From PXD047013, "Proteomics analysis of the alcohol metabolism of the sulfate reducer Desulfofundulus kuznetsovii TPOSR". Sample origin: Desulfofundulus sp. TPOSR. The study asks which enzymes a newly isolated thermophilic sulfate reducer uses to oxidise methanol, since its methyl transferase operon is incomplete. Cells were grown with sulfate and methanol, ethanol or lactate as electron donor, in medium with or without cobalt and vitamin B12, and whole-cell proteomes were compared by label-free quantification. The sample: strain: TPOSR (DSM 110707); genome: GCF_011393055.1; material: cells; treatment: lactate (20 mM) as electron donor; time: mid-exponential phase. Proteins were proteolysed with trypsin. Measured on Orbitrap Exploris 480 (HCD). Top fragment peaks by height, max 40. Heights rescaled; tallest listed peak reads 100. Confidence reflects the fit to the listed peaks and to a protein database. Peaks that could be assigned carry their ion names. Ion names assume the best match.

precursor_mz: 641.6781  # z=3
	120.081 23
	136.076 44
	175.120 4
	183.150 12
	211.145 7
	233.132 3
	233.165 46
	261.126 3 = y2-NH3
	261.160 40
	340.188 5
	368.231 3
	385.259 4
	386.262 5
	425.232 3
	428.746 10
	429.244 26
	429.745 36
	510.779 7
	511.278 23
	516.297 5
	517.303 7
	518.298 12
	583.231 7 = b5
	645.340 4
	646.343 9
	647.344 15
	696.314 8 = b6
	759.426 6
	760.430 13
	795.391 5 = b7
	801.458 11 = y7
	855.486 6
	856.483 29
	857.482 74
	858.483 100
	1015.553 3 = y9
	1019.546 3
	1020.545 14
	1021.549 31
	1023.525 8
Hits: {"HMENALVLDVPLVVDMK": "90%"}
Monoisotopic mass: 1922.0005 Da
Error: +6.2 ppm
Intensity explained: 6%
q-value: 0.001
Measured neutral mass: 1922.012 Da
Order not shown by the fragments: H1-A5, D9-V10, P11-K17